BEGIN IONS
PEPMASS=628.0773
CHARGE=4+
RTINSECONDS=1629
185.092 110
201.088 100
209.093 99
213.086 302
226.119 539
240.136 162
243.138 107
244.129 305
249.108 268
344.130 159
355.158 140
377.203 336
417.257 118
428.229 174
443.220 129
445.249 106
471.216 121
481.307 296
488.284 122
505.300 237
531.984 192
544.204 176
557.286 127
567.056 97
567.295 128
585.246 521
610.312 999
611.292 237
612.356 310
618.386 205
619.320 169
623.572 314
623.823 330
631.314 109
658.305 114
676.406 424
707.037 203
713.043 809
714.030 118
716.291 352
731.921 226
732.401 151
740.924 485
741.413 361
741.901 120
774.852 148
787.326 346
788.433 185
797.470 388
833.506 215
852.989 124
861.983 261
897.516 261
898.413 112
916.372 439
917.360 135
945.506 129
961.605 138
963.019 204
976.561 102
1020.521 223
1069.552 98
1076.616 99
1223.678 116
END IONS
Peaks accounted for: 185.092 is int(PD-28) | 201.088 is int(AE) | 213.086 is int(PD) | 244.129 is int(DK) | 249.108 is y(2) | 344.130 is int(PDM) | 355.158 is b(3)-18 | 377.203 is y(3) | 417.257 is y(7)(2+) | 481.307 is y(8)(2+) | 505.300 is y(4) | 531.984 is y(13)(3+) | 544.204 is int(PDMAE) | 567.056 is y(19)(4+) | 585.246 is b(5) | 612.356 is y(10)(2+) | 618.386 is y(5) | 623.572 is prec-18(4+) | 623.823 is prec-17(4+) | 631.314 is b(16)(3+) | 676.406 is y(11)(2+) | 713.043 is y(18)(3+) | 716.291 is b(6) | 731.921 is y(12)-18(2+) | 732.401 is y(12)-17(2+) | 740.924 is y(12)(2+) | 774.852 is b(13)(2+) | 787.326 is b(7) | 797.470 is y(13)(2+) | 833.506 is y(7) | 852.989 is y(14)-18(2+) | 861.983 is y(14)(2+) | 897.516 is y(15)(2+) | 916.372 is b(8) | 961.605 is y(8) | 963.019 is y(16)(2+) | 1020.521 is y(17)(2+) | 1076.616 is y(9) | 1223.678 is y(10)
Ranking: {"[+42.0106]-SDKPDMAEIEKFDKSKLKKTE": "99%"}
Modifications: acetylation on the N-terminus
Formula: C109H181N27O38S
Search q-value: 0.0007
From protein: Thymosin beta-4 (TMSB4X, P62328)
Location: 2-22
Species: Homo sapiens

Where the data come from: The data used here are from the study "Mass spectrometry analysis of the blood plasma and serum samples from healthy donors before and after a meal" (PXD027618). The sample derives from Homo sapiens. Experimental condition: material: blood serum; clinical group: healthy; extract: endogenous peptides (below 10 kDa ultrafiltrate, C18 desalted). No protease was added before measurement. Mass spectrometer: Q Exactive HF.